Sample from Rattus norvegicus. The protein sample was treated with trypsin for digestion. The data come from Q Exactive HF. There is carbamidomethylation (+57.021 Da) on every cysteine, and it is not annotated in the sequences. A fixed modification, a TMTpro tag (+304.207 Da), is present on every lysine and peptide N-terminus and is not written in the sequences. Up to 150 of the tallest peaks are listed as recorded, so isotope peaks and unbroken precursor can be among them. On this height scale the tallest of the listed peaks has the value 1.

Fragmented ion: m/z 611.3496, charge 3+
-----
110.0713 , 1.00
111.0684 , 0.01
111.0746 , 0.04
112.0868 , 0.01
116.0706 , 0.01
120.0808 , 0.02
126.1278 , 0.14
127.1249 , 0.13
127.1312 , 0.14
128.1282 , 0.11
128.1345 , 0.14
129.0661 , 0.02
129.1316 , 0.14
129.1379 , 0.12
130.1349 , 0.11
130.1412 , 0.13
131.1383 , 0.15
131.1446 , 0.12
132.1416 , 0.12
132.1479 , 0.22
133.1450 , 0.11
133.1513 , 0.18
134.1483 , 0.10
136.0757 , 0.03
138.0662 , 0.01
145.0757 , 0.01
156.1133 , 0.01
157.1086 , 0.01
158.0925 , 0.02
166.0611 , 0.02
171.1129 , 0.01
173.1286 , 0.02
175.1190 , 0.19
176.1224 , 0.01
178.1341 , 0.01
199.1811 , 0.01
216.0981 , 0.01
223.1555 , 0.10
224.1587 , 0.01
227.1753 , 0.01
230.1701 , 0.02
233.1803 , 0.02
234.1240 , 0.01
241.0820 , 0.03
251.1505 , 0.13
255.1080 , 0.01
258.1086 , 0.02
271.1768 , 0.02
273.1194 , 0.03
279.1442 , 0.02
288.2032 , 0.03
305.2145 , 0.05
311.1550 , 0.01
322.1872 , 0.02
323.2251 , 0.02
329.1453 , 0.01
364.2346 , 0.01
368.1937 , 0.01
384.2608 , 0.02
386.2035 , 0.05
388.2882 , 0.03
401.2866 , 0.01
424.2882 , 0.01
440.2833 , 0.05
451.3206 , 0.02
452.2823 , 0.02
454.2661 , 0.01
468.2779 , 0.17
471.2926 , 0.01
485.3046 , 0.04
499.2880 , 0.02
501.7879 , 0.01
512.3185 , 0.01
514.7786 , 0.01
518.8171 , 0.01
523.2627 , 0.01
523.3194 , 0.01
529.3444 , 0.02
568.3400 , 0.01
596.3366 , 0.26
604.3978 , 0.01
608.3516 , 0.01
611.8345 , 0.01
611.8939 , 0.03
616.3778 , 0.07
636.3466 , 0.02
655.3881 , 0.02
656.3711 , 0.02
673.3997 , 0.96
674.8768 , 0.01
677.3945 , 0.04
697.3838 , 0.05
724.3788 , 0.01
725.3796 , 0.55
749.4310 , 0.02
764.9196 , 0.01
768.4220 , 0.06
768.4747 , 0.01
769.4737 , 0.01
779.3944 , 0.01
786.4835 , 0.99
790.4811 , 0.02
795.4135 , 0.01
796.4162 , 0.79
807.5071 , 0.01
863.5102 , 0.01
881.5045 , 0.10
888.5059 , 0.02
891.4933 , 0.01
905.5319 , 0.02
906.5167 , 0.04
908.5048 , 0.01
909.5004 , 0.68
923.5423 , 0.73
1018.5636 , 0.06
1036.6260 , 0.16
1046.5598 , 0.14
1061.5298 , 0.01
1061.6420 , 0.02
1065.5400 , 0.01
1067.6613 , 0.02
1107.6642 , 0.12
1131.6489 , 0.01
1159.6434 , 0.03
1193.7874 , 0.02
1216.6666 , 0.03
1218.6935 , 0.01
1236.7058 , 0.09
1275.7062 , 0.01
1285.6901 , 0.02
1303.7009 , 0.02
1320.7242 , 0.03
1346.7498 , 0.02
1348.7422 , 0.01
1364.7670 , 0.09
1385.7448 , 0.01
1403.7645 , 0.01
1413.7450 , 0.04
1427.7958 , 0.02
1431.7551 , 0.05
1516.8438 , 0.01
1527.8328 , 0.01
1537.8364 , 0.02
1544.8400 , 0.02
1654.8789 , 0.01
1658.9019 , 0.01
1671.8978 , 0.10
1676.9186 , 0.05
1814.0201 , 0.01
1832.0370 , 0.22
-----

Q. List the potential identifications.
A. YQEALHLGSQLLR
Conf.: 0.99

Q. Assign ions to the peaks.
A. 110.0713 imm H, 111.0746 imm H M+1, 112.0868 imm R-NH3, 126.1278 reporter ion, 127.1249 reporter ion, 127.1312 reporter ion, 128.1282 reporter ion, 128.1345 reporter ion, 129.1316 reporter ion, 129.1379 reporter ion, 130.1349 reporter ion, 130.1412 reporter ion, 131.1383 reporter ion, 131.1446 reporter ion, 132.1416 reporter ion, 132.1479 reporter ion, 133.1450 reporter ion, 133.1513 reporter ion, 134.1483 reporter ion, 136.0757 imm Y, 157.1086 y1-H2O, 158.0925 y1-NH3, 171.1129 internal-LG, 175.1190 y1, 176.1224 y1 M+1, 199.1811 internal-LL-CO, 216.0981 internal-SQ, 223.1555 internal-LH-CO, 224.1587 internal-LH-CO M+1, 227.1753 internal-LL, 251.1505 internal-LH, 255.1080 internal-GSQ-H2O, 258.1086 internal-QE, 271.1768 y2-NH3, 273.1194 internal-GSQ, 288.2032 y2, 305.2145 tag ion, 322.1872 internal-ALH, 329.1453 internal-QEA, 364.2346 internal-LHL, 384.2608 y3-NH3, 386.2035 internal-LGSQ, 401.2866 y3, 440.2833 a1, 468.2779 b1, 512.3185 y4-NH3, 514.7786 b6-H2O++, 518.8171 y9++, 529.3444 y4, 568.3400 a2, 596.3366 b2, 616.3778 y5, 655.3881 y6-H2O, 656.3711 y6-NH3, 673.3997 y6, 697.3838 a3, 725.3796 b3, 768.4220 a4, 768.4747 y7-H2O, 779.3944 b4-NH3, 786.4835 y7, 796.4162 b4, 881.5045 a5, 891.4933 b5-H2O, 905.5319 y8-H2O, 906.5167 y8-NH3, 909.5004 b5, 923.5423 y8, 1018.5636 a6, 1036.6260 y9, 1046.5598 b6, 1107.6642 y10, 1131.6489 a7, 1159.6434 b7, 1216.6666 b8, 1218.6935 y11-H2O, 1236.7058 y11, 1275.7062 a9, 1285.6901 b9-H2O, 1303.7009 b9, 1346.7498 y12-H2O, 1364.7670 y12, 1403.7645 a10, 1413.7450 b10-H2O, 1431.7551 b10, 1516.8438 a11, 1544.8400 b11, 1832.0370 prec